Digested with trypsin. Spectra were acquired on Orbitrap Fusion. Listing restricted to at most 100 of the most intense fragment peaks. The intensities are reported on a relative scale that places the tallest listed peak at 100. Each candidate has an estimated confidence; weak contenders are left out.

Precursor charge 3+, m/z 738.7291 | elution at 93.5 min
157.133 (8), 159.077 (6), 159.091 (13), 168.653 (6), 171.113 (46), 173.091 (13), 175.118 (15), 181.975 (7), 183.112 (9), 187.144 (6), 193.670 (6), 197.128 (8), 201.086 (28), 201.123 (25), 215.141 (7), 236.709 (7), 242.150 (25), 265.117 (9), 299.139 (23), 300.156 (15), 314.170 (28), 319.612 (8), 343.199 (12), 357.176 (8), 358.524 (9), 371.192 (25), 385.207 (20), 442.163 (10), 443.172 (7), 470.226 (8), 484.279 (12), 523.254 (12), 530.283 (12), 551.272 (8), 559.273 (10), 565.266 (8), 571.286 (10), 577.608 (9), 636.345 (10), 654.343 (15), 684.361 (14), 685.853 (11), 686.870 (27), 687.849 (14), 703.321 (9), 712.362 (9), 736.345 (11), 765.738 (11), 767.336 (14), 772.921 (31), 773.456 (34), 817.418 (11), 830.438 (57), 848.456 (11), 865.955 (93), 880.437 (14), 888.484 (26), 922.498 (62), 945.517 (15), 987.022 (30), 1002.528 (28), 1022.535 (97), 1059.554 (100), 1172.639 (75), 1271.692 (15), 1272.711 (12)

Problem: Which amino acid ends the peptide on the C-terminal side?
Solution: R, arginine.

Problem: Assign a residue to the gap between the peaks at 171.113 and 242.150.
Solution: Subtraction gives 71.037, which matches the residue mass of alanine (A) (71.037).

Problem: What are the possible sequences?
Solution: AVAELADATTVIGGGDSVNAVKR, probability 99%

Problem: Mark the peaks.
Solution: 175.118 [y1 +R]; 773.456 [y7]; 888.484 [y8 +D]; 945.517 [y9 +G]; 1002.528 [y10 +G]; 1059.554 [y11 +G]; 530.283 [y11^2]; 1172.639 [y12 +I]; 1271.692 [y13 +V]; 636.345 [y13^2]; 686.870 [y14^2 +T]; 772.921 [y16^2 +AT]; 830.438 [y17^2 +D]; 865.955 [y18^2 +A]; 922.498 [y19^2 +L]; 987.022 [y20^2 +E]; 1022.535 [y21^2 +A]; 171.113 [b2 +AV]; 242.150 [b3 +A]; 371.192 [b4 +E]; 484.279 [b5 +L]; 343.199 [a4]; 173.091 [int(AT)]; 183.112 [int(TV-H2O)]; 201.086 [int(AE)]; 201.123 [int(TV)]; 300.156 [int(VAE)]; 314.170 [int(AEL)]; 385.207 [int(AELA)]

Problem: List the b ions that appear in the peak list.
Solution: b2, b3, b4 and b5.